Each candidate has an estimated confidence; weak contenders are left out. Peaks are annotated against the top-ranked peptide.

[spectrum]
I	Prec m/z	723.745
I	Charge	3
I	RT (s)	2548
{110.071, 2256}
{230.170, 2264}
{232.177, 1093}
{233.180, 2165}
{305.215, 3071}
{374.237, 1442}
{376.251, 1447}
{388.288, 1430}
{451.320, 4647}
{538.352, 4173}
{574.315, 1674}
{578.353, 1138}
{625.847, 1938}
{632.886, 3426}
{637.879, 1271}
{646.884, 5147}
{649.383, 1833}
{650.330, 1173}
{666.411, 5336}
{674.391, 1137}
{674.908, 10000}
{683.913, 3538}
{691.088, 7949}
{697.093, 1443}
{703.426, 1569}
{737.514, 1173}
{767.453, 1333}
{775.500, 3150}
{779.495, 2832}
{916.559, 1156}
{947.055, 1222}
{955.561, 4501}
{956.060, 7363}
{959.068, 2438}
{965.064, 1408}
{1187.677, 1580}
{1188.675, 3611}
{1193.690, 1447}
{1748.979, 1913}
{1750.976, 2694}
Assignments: immonium H = 110.071, cleaved tag = 305.215, y1 = 451.320, y2 = 538.352, b5-H3PO4 2+ = 578.353, b6-H3PO4 2+ = 646.884, y3-NH3 = 649.383, y3 = 666.411, precursor-H3PO4 3+ = 691.088, b7-H3PO4 2+ = 703.426, b1 = 737.514, b8-H3PO4 2+ = 767.453, y4 = 779.495, y5 = 916.559
Rank 1: (+304.21)-K(+304.21)VSYS(+79.97)HIQSK(+304.21) 60%; or (+304.21)-K(+304.21)VS(+79.97)YSHIQSK(+304.21) 35%
Protein's organism: Homo sapiens
Precursor neutral mass: 2168.213 Da

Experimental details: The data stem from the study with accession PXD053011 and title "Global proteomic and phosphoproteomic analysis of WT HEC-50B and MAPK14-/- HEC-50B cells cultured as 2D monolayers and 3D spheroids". Species sampled: Homo sapiens. Protease: trypsin. Mass spectrometer: Orbitrap Exploris 480. Fragmentation method: HCD.